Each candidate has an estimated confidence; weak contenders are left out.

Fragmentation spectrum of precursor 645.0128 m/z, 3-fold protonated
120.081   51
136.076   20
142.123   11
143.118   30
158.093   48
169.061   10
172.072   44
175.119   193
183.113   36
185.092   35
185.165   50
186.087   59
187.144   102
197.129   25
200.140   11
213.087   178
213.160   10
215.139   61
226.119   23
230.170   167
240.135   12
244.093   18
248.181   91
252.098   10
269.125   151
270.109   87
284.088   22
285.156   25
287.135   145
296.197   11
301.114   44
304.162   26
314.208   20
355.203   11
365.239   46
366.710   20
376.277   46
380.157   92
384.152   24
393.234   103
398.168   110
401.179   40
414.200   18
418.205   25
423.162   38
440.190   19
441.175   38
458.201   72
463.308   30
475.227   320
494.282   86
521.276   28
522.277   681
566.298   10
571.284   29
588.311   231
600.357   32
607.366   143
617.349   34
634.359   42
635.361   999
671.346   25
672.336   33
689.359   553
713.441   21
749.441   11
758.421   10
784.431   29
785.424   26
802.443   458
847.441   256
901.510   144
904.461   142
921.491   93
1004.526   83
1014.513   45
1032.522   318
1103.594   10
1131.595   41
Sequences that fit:
1. (tmt)-YELPDGQVITIGNER (prob. 99%)
Modifications: a TMT 6/10/11-plex tag on the N-terminus
Calculated mass: 1932.0155 Da
Explained intensity: 86%
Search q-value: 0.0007
Specificity: one end was not made by the enzyme
Order taken from the database: P4-D5
Annotation: 175.119 is y1 +R | 304.162 is y2 +E | 418.205 is y3 +N | 475.227 is y4 +G | 588.311 is y5 +I | 689.359 is y6 +T | 802.443 is y7 +I | 901.510 is y8 +V | 393.234 is b1 +(tmt)-Y | 522.277 is b2 +E | 635.361 is b3 +L | 847.441 is b5 +PD | 904.461 is b6 +G | 1032.522 is b7 +Q | 1131.595 is b8 +V | 158.093 is y1-17 | 287.135 is y2-17 | 401.179 is y3-17 | 458.201 is y4-17 | 571.284 is y5-17 | 671.346 is y6-18 | 672.336 is y6-17 | 784.431 is y7-18 | 617.349 is b3-18 | 1014.513 is b7-18 | 365.239 is a1 | 494.282 is a2 | 607.366 is a3 | 1004.526 is a7 | 1103.594 is a8 | 172.072 is int. GN | 185.092 is int. PD-28 | 185.165 is int. VI-28 | 186.087 is int. GQ | 187.144 is int. IT-28 | 197.129 is int. IT-18 | 213.087 is int. PD | 213.160 is int. VI | 215.139 is int. IT | 244.093 is int. NE | 270.109 is int. PDG | 285.156 is int. GQV | 296.197 is int. VIT-18 | 301.114 is int. DGQ | 314.208 is int. VIT | 398.168 is int. PDGQ | 414.200 is int. IGNE | 136.076 is Imm-Y | 230.170 is tag ion

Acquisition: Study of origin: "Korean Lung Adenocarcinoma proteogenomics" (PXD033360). Taxonomy: Homo sapiens. Conditions of this sample: material: lung tissue; clinical group: never-smoker lung adenocarcinoma without EGFR or ALK alteration; extract: tryptic peptides, high-pH reversed-phase fraction, global proteome; fraction: 5. Cleaved with trypsin. Instrument: Q Exactive; fragmentation: HCD.